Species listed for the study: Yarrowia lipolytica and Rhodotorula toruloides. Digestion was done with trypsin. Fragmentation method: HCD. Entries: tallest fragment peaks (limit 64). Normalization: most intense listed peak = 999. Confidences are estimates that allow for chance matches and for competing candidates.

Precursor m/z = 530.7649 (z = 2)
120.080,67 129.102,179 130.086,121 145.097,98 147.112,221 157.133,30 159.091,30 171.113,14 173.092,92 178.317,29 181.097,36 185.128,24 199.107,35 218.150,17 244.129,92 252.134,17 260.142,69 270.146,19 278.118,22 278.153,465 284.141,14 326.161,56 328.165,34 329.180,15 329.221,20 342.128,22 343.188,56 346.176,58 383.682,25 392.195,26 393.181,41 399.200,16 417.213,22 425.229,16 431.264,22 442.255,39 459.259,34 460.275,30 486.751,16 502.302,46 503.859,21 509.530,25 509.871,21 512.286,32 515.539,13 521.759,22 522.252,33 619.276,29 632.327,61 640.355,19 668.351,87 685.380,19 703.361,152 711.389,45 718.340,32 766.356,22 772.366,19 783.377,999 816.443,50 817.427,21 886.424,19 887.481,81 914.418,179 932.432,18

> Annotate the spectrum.
  147.112 y1 +K
  278.153 y2 +M
  393.181 y3 +D
  619.276 y5 +PE
  718.340 y6 +V
  343.188 b2 +WR
  442.255 b3 +V
  668.351 b5 +PE
  783.377 b6 +D
  392.195 b6²⁺
  914.418 b7 +M
  129.102 y1-H2O
  130.086 y1-NH3
  260.142 y2-H2O
  326.161 b2-NH3
  425.229 b3-NH3
  766.356 b6-NH3
  383.682 b6-NH3²⁺
  640.355 a5
  886.424 a7
  521.759 precursor-H2O²⁺
  522.252 precursor-NH3²⁺
  342.128 PED internal
  159.091 immonium W

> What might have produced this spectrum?
WRVPEDMK
Conf.: very high, 98%
Other possibilities: none close
Looks chimeric with: TAAIAGDLEAK, 2+, precursor 530.29. Ions: b2 173.092, y2 218.150, b3 244.129, y4 460.275, y6 632.327, y7 703.361, y8 816.443, y9 887.481